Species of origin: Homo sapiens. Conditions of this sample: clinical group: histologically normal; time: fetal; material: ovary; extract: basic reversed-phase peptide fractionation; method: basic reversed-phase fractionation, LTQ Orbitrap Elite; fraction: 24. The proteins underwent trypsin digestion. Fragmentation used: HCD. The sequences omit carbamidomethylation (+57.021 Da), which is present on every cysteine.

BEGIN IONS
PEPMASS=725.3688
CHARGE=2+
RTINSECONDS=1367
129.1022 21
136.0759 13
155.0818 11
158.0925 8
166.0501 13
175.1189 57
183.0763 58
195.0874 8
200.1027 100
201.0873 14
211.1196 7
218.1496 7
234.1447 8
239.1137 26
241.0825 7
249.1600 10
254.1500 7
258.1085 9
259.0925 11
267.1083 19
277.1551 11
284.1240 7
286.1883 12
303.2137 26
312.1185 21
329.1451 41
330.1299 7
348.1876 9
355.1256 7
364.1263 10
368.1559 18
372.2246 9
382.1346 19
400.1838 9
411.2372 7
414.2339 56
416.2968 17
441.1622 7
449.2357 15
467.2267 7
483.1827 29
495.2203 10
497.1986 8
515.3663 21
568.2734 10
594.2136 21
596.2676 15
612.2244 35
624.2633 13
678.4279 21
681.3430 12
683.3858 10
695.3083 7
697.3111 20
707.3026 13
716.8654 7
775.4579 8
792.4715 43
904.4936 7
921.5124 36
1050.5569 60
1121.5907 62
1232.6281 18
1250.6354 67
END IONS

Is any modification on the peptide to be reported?
No, none to report.

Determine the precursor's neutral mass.
1448.723 Da, obtained as 2 × (m/z − 1.00728).

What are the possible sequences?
{"AQEAEENYVIKR": "secure"}

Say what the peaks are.
Y immonium (136.0759), y1-17 (158.0925), y1 (175.1189), b2-17 (183.0763), b2 (200.1027), int. EA (201.0873), int. EE-18 (241.0825), int. QE (258.1085), int. EE (259.0925), y2-17 (286.1883), y2 (303.2137), b3-17 (312.1185), b3 (329.1451), int. EAE (330.1299), b4 (400.1838), y3 (416.2968), y4 (515.3663), y5 (678.4279), y11-17^2 (681.3430), y6 (792.4715), y7-17 (904.4936), y7 (921.5124), y8 (1050.5569), y9 (1121.5907), y10-18 (1232.6281), y10 (1250.6354)

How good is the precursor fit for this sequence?
The computed m/z is 725.3703; the error is therefore -2.0 ppm.

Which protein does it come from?
EVI5-like protein (EVI5L, Q96CN4), residues 406 to 417.